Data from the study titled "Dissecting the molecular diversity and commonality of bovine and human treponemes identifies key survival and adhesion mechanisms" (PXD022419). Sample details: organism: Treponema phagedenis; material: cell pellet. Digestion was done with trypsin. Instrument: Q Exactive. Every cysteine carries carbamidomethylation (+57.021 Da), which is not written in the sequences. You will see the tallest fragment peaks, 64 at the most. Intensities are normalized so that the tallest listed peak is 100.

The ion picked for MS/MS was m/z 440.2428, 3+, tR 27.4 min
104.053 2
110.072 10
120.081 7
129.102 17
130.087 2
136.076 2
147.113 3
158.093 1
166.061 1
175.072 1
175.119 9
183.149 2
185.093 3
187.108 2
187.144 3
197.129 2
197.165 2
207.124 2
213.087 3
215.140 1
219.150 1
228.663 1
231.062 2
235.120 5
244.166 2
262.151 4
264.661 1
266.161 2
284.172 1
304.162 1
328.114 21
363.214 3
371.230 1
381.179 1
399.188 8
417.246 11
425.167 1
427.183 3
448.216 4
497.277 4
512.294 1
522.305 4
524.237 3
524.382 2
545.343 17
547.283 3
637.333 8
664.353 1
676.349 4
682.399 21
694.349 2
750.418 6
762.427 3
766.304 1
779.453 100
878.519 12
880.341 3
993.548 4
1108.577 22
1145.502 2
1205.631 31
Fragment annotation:
- 110.072: imm. H
- 158.093: y1-NH3+
- 175.119: y1+
- 183.149: a2+
- 185.093: int(PD-CO)
- 197.129: int(VP)
- 207.124: int(PH-CO)
- 213.087: int(PD)
- 231.062: int(DD)
- 235.120: int(PH)
- 264.661: y4-NH3++
- 266.161: int(HK)
- 304.162: y2+
- 328.114: int(PDD)
- 363.214: int(PHK)
- 371.230: int(KIE)
- 417.246: y3+
- 427.183: int(PDDV)
- 497.277: y8++
- 524.237: int(PDDVP)
- 545.343: y4+
- 682.399: y5+
- 762.427: y6-NH3+
- 779.453: y6+
- 878.519: y7+
- 993.548: y8+
- 1108.577: y9+
- 1205.631: y10+
Candidate: LPDDVPHKIER (confidence 99%)
Modifications: none
Error: +1.9 ppm
Share of listed intensity explained: 73%
Backbone bonds with an ion: 10 of 10
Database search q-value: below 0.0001
Observed mass: 1317.707 Da
Residues the ladder does not order: none